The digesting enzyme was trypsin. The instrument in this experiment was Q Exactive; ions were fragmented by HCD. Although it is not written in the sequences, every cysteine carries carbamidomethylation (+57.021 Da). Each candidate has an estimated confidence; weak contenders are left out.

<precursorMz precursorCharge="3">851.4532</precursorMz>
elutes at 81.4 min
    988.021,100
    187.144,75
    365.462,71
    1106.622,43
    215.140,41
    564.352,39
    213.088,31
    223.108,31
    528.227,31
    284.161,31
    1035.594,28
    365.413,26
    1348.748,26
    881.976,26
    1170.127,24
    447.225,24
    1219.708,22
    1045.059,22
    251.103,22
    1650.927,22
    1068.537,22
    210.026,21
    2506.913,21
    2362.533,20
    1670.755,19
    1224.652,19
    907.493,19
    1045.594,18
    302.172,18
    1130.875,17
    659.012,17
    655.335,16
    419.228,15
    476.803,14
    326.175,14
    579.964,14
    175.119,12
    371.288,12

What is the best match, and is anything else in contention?
TLSYLPDLSDVELAKEVDYLLR (very strong)

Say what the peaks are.
y1 at 175.119 | a2 at 187.144 | internal-PD at 213.088 | b2 at 215.140 | internal-SY-CO at 223.108 | internal-SY at 251.103 | b3-H2O at 284.161 | b3 at 302.172 | b4-H2O at 447.225 | y4 at 564.352 | y15++ at 881.976 | y7 at 907.493 | y17++ at 988.021 | y8 at 1035.594 | y9 at 1106.622 | y10 at 1219.708 | y11 at 1348.748

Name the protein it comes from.
Ribulose bisphosphate carboxylase small subunit 2B, chloroplastic (RBCS-2B, P10797), residues 69 to 90; it is shared, with other genes numbering 3.

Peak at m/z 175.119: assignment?
m/z 175.119 is y1: the last residue (R), charge 1+.

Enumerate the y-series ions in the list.
y1, y4, y7, y8, y9, y10, y11, y15 and y17.